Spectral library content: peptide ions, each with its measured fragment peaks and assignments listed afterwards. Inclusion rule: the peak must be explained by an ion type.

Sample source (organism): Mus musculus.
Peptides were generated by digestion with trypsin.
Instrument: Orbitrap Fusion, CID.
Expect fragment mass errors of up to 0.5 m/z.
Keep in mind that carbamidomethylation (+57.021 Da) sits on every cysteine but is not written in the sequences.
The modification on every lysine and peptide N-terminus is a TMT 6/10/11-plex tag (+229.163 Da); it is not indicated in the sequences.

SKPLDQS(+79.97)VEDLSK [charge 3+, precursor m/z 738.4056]
463.38 3 <y2+> | 500.29 14 <b5++> |
576.32 3 <y3+> | 648.66 4 <b8-H3PO4++> |
705.87 100 <p-H3PO4+++> | 721.32 2 <y11-H3PO4++> |
819.46 3 <b10++> | 876.00 2 <b11++> |
1116.62 1 <y8-H3PO4+> | 1196.68 1 <b7-H3PO4+>
Chance of being right: 99%

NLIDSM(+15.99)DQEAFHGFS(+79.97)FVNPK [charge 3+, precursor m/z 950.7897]
473.31 6 <y2+> | 587.31 4 <y3+> |
686.54 4 <y4+> | 695.92 3 <y10-H3PO4++> |
918.49 100 <p-H3PO4+++> | 1106.58 3 <y8-H3PO4+> |
1129.55 3 <y7-H2O+> | 1140.71 7 <b18-H3PO4++> |
1204.67 3 <y8+>
Chance of being right: 98%